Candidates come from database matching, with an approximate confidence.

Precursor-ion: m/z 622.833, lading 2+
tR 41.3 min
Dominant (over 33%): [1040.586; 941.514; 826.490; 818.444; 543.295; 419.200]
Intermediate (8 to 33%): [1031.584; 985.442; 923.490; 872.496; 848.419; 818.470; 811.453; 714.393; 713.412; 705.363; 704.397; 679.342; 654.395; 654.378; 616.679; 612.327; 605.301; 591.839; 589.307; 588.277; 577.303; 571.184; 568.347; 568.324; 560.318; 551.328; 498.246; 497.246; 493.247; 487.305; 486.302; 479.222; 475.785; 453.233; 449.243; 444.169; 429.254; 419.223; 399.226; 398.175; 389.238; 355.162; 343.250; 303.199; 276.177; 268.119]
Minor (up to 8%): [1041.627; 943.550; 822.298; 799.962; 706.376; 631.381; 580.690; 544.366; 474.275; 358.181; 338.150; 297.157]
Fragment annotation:
- 543.295: y5
- 826.490: y8 +IGI
- 941.514: y9 +D
- 1040.586: y10 +V
- 419.200: b3 +(cam)-FVD
- 589.307: b5 +IG
- 358.181: y3-NH3
- 276.177: a2
Candidate: (cam)-FVDIGIPANNK
Probability correct: 90%
Runners-up: -
Modified residues: carbamidomethylation on the N-terminus; Chemical formula: C56H89N15O17; Calculated mass: 1243.6561 Da; Cleavages seen: 5 of 10; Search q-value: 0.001; Precursor neutral mass: 1243.651 Da; Residues the ladder does not order: I4-G5, P7-K11

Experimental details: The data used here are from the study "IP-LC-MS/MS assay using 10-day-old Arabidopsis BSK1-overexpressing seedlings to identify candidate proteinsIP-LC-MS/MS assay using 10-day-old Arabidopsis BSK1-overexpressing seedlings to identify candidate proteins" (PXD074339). The origin of the sample is Arabidopsis thaliana. Digestion enzyme: trypsin. Spectra from timsTOF Pro, fragmentation method CID.